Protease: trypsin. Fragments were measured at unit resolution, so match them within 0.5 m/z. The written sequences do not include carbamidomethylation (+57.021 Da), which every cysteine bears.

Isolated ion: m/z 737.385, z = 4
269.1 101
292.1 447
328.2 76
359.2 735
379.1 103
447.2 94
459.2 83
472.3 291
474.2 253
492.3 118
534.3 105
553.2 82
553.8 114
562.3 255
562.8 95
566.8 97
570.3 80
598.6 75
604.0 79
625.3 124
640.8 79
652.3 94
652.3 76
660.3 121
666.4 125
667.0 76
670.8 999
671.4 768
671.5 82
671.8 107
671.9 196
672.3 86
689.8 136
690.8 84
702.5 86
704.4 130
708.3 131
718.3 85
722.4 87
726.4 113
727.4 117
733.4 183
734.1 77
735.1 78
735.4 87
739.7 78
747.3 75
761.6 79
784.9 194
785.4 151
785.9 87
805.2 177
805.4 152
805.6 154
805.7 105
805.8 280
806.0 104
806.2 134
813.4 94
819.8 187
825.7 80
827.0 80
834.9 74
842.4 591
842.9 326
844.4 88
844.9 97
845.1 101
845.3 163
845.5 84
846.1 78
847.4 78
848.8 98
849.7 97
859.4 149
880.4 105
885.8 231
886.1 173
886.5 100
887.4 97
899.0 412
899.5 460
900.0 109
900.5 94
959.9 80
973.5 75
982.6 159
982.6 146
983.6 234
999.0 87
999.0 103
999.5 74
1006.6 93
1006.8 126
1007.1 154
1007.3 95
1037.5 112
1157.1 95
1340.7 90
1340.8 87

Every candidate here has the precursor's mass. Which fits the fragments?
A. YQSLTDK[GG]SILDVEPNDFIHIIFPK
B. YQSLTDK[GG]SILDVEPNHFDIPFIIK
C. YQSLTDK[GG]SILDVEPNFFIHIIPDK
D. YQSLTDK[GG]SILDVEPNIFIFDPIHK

Choice C (YQSLTDK[GG]SILDVEPNFFIHIIPDK).

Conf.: high
Peak assignments:
292.1 b2
359.2 y3
379.1 b3
472.3 y4
474.2 b4-H2O
492.3 b4
670.8 y11++
689.8 b11++
704.4 y6-H2O
708.3 b6
722.4 y6
735.4 y12++
739.7 b12++
747.3 y18+++
784.9 y13++
842.4 y14++
899.5 y15++
982.6 y8
999.0 y17++
1037.5 b8
1340.7 y11